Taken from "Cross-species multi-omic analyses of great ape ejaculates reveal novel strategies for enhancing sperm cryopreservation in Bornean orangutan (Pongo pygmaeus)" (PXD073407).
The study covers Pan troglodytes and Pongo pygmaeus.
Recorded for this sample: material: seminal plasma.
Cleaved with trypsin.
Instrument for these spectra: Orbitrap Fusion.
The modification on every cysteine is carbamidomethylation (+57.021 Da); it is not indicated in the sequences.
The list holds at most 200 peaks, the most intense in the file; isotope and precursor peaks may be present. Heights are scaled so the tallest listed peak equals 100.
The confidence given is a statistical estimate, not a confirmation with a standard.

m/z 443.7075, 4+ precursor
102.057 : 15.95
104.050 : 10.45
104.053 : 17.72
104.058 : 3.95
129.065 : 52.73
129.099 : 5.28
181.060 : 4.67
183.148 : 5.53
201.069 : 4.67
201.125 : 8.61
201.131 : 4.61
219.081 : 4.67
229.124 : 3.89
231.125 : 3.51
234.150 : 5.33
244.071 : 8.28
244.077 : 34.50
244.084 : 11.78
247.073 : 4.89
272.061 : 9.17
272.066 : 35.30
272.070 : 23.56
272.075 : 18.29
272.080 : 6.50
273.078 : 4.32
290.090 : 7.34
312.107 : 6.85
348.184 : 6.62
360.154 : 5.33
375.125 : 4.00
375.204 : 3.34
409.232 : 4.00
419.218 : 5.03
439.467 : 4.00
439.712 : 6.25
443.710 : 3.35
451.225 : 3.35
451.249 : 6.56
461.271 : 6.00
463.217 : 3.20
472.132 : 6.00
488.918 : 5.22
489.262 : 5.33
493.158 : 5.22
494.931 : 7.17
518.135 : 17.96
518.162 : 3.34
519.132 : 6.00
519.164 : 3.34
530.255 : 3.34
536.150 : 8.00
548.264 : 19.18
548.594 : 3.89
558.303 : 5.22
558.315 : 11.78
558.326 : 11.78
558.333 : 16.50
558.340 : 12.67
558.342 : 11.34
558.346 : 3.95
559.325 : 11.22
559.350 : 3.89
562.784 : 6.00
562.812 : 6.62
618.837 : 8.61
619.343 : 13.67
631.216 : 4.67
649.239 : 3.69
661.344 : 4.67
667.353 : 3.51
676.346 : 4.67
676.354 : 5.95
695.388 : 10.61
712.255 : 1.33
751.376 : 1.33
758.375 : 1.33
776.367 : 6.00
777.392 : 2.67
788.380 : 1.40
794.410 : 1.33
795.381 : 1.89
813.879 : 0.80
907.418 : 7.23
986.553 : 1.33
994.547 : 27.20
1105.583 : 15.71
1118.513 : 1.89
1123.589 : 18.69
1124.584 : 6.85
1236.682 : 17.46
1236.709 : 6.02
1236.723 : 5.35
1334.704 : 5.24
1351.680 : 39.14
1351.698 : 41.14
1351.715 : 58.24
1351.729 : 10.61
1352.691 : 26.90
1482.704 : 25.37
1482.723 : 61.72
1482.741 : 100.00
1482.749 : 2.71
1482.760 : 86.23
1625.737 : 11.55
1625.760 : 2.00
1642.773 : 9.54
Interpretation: ECMDLEGNKHPINSK
Assignment confidence: 0.99
PTMs: only the fixed ones
Chemical formula: C72H118N22O26S2
Mass error: -1.1 ppm
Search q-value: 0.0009
Source protein: Beta-microseminoprotein (MSMB, Q3I204)
Protein positions: 17-31
Organism: Pongo pygmaeus
Observed mass: 1770.801 Da
Peak annotations: 234.150 [y2 +SK], 348.184 [y3 +N], 461.271 [y4 +I], 558.326 [y5 +P], 695.388 [y6 +H], 994.547 [y9 +GNK], 1123.589 [y10 +E], 375.204 [y10^3], 1236.682 [y11 +L], 618.837 [y11^2], 1351.698 [y12 +D], 676.354 [y12^2], 1482.741 [y13 +M], 1642.773 [y14 +C], 548.264 [y14^3], 536.150 [b4], 649.239 [b5 +L], 489.262 [y9-17^2], 1105.583 [y10-18], 667.353 [y12-18^2], 1625.737 [y14-17], 272.070 [b2-18], 518.135 [b4-18], 631.216 [b5-18], 102.057 [a1], 443.710 [parent^4], 104.053 [imm M], 548.594 [y14^3+i], 1124.584 [y10+i], 1352.691 [y12+i]